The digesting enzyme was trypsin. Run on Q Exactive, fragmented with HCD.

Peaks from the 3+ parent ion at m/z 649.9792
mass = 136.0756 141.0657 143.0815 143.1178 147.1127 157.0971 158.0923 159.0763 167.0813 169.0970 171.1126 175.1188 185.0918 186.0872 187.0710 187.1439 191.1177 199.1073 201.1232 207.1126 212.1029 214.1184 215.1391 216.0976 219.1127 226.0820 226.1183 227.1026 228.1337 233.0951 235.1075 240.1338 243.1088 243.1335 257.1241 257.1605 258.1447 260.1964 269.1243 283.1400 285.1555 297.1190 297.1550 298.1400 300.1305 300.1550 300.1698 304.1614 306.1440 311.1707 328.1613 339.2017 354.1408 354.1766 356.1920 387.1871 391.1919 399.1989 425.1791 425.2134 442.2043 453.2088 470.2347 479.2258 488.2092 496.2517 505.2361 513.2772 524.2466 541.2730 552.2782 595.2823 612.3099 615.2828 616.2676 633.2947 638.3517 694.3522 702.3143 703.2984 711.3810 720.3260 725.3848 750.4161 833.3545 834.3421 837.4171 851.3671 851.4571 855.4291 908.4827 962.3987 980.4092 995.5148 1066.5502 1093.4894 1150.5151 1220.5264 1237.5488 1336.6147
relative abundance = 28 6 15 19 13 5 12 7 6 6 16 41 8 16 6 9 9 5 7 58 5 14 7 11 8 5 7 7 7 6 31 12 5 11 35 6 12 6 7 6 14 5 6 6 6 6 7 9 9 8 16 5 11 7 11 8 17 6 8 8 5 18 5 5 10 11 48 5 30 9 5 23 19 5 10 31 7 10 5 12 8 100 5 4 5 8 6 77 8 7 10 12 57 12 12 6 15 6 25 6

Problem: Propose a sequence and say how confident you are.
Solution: AANAGGVAVSGLEMSQNSER
Assignment confidence: 0.99
Alternative assignments: nothing close

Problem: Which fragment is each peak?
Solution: 143.0815: b(2); 143.1178: internal VA-CO; 157.0971: internal GV; 158.0923: y(1)-NH3; 171.1126: internal VA; 175.1188: y(1); 186.0872: internal AN; 214.1184: internal GGV; 215.1391: internal LE-CO; 216.0976: internal SQ; 228.1337: internal GVA; 240.1338: internal AVS-H2O; 243.1088: internal QN; 243.1335: internal LE; 257.1241: b(3); 258.1447: internal AVS; 285.1555: internal AGGV; 300.1305: internal NAGG; 300.1550: internal GLE; 304.1614: y(2); 328.1613: b(4); 387.1871: internal SGLE; 391.1919: y(3); 425.1791: b(6)-NH3; 442.2043: b(6); 488.2092: y(4)-NH3; 505.2361: y(4); 513.2772: a(7); 524.2466: b(7)-NH3; 541.2730: b(7); 595.2823: b(8)-NH3; 612.3099: b(8); 615.2828: y(5)-H2O; 616.2676: y(5)-NH3; 633.2947: y(5); 694.3522: b(9)-NH3; 702.3143: y(6)-H2O; 703.2984: y(6)-NH3; 711.3810: b(9); 720.3260: y(6); 833.3545: y(7)-H2O; 834.3421: y(7)-NH3; 837.4171: b(11)-H2O; 851.3671: y(7); 855.4291: b(11); 962.3987: y(8)-H2O; 980.4092: y(8); 1093.4894: y(9); 1150.5151: y(10); 1220.5264: y(11)-NH3; 1237.5488: y(11); 1336.6147: y(12)

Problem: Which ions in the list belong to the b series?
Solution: b2, b3, b4, b6, b7, b8, b9 and b11.

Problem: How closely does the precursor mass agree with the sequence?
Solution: With a calculated m/z of 649.9778, the error comes to +2.1 ppm.

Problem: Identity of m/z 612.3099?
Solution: That peak, m/z 612.3099, is b(8): the first 8 residues (AANAGGVA), charge 1+.

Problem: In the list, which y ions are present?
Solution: y1, y2, y3, y4, y5, y6, y7, y8, y9, y10, y11 and y12.